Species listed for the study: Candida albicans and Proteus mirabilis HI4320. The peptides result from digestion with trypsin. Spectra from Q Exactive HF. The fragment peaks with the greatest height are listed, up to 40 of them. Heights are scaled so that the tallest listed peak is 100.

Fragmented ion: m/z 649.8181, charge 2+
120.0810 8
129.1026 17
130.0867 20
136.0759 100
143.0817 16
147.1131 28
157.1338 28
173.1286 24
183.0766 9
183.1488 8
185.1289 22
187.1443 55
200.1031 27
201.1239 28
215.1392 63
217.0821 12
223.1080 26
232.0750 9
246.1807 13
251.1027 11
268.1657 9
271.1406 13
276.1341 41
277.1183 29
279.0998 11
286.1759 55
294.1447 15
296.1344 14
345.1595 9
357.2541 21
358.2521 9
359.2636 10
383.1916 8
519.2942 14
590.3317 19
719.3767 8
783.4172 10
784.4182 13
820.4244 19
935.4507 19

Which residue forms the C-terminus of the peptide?
K, lysine.

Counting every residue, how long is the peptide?
Its length is 11 residues.

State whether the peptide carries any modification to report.
Yes, it has carbamidomethylation on C8.

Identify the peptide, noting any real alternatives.
LSYDTEAC(cam)IVK
Confidence: confident

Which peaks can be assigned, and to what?
m/z 129.10: y1-H2O
m/z 130.09: y1-NH3
m/z 136.08: imm Y
m/z 147.11: y1
m/z 173.13: a2
m/z 201.12: b2
m/z 246.18: y2
m/z 345.16: internal-AC(cam)I
m/z 359.26: y3
m/z 519.29: y4
m/z 590.33: y5
m/z 719.38: y6
m/z 820.42: y7
m/z 935.45: y8

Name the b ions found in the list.
b2.

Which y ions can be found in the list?
y1, y2, y3, y4, y5, y6, y7 and y8.

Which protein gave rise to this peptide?
Transaldolase (tal, B4F2V2, Proteus mirabilis), residues 101 to 111.

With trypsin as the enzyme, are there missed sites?
No site was missed.